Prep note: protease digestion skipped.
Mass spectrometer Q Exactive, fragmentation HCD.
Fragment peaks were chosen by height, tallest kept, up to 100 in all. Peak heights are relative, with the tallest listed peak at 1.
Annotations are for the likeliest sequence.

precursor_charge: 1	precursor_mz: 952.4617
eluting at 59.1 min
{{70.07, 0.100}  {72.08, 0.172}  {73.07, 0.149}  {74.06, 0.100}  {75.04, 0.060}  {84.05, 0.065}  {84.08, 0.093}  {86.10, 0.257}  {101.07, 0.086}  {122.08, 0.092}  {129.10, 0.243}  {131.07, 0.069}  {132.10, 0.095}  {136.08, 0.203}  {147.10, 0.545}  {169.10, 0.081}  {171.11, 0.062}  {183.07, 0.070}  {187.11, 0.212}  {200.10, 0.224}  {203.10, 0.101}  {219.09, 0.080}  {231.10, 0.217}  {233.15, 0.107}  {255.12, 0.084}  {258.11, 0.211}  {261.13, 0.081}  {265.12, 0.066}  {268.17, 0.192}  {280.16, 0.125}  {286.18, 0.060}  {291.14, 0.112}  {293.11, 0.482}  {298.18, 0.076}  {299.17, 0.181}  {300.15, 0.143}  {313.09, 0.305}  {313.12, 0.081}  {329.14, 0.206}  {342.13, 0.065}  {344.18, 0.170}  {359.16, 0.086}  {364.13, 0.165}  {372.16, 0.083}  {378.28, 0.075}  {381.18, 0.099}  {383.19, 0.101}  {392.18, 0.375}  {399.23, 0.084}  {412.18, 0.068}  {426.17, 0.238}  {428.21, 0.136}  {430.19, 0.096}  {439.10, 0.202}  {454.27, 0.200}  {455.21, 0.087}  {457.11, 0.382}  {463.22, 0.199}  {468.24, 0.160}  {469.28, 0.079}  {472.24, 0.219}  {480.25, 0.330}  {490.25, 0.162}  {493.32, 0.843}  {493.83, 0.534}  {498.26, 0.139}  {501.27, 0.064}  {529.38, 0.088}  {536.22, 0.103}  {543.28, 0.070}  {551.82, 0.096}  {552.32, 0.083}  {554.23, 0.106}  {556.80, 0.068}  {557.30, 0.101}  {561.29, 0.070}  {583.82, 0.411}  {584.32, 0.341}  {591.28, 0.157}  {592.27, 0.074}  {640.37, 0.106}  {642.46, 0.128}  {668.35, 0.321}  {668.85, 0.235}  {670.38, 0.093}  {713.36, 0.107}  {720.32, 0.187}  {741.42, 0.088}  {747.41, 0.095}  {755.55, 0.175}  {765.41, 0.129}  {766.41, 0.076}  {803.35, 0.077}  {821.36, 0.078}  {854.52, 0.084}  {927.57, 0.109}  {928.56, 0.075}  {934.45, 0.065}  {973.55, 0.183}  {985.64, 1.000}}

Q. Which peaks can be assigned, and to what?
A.
- y1, 132.10
- y2, 233.15
- y4, 490.25
- y5, 561.29
- b2, 293.11
- b3, 392.18
- b4, 463.22
- b5, 591.28
- b6, 720.32
- b7, 821.36
- y3-H2O, 344.18
- y4-H2O, 472.24
- y5-H2O, 543.28
- b7-H2O, 803.35
- a2, 265.12
- parent-H2O, 934.45
- immonium V, 72.08
- immonium T, 74.06
- immonium E-H2O, 84.05
- immonium L/I, 86.10
- immonium Q, 101.07
- immonium Y, 136.08

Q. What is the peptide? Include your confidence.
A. YEVAQETL (99%)

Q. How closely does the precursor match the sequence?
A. Computed m/z 952.4622, giving -0.5 ppm error.

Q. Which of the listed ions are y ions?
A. y1, y2, y4 and y5.